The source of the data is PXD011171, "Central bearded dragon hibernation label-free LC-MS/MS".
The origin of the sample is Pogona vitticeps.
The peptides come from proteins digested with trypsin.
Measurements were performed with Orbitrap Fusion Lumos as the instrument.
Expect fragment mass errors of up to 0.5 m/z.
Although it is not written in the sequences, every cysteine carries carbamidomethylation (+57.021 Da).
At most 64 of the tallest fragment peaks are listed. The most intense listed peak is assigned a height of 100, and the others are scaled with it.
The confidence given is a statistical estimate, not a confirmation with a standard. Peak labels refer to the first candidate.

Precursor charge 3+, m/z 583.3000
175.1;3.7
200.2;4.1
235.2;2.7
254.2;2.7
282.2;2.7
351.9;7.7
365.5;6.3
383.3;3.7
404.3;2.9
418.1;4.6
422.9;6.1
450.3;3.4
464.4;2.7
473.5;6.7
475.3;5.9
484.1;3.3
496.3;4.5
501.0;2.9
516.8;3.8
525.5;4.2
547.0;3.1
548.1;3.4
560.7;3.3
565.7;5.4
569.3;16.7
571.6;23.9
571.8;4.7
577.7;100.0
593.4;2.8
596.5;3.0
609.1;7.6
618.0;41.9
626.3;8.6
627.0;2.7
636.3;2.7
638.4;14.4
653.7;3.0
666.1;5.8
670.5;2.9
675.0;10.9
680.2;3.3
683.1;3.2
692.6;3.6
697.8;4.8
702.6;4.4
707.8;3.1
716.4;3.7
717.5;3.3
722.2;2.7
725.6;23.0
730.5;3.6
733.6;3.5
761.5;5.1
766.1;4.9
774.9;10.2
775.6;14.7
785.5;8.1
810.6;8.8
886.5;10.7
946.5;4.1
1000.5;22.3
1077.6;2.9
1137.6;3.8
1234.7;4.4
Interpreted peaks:
577.7 → precursor-H2O³⁺
618.0 → y10²⁺
725.6 → y12²⁺
1000.5 → y8
569.3 → y9²⁺
638.4 → y5
675.0 → y11²⁺
886.5 → y7
774.9 → y13²⁺
810.6 → y14²⁺
785.5 → y6
475.3 → y4
496.3 → b5-H2O
1234.7 → y10
946.5 → b9-NH3
200.2 → b2
1137.6 → y9
383.3 → b4-NH3
175.1 → y1
404.3 → y3
501.0 → y8²⁺
593.4 → b6-H2O
282.2 → b3-NH3
Putative IDs:
- QAVTNPHNTFYATKR (0.99)
Error: -1.1 ppm; Explained intensity: 61%; Bonds covered: 13 of 14; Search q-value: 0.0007; Protein match: Stress-70 protein, mitochondrial (HSPA9, A0A6J0TP95); Position in protein: 102-116; Stretches of unproven order: T13-K14